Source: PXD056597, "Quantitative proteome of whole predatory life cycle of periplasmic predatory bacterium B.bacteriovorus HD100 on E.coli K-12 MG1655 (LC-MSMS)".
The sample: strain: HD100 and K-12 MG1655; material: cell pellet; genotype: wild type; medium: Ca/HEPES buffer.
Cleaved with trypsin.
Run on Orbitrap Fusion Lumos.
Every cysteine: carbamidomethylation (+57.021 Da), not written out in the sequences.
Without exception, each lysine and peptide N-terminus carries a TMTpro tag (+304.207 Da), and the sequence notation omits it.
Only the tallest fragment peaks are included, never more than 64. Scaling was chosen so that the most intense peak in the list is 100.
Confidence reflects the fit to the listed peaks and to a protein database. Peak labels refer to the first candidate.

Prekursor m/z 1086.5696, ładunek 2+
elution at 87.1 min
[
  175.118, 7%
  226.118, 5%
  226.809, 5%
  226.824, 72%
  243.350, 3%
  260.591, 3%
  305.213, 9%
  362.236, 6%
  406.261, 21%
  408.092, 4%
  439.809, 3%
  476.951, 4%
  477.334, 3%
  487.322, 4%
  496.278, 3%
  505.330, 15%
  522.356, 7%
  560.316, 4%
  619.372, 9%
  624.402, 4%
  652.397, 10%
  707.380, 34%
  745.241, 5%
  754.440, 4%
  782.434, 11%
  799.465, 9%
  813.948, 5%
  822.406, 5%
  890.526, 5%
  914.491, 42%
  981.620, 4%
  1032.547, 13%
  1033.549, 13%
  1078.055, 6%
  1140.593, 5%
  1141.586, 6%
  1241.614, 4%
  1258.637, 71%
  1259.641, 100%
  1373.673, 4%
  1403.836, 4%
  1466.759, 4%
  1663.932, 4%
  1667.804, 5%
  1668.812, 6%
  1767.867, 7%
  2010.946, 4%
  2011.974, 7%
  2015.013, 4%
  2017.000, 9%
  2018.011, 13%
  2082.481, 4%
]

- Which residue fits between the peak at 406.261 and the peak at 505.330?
  The observed gap, 99.069, agrees with the residue mass of valine (V), 99.068.

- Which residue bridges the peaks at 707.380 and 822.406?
  Peak-to-peak difference 115.026; matches aspartate (D), residue mass 115.027.

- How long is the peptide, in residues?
  16 residues in total.

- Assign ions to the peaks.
  175.118,y1 +R
560.316,y5
707.380,y6 +F
822.406,y7 +D
1032.547,y9 +PI
1258.637,y11 +PE
1373.673,y12 +D
1667.804,y14 +FF
406.261,b1 +T
505.330,b2 +V
652.397,b3 +F
799.465,b4 +F
914.491,b5 +D
1140.593,b7 +PE
1241.614,y11-NH3
487.322,b2-H2O
477.334,a2
624.402,a3
1078.055,prec-NH3++
305.213,cleaved tag
1033.549,y9 isotope
1259.641,y11 isotope
1668.812,y14 isotope

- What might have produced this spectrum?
  TVFFDPEPIDFSQAVR
Certainty: 99%
Other candidates: none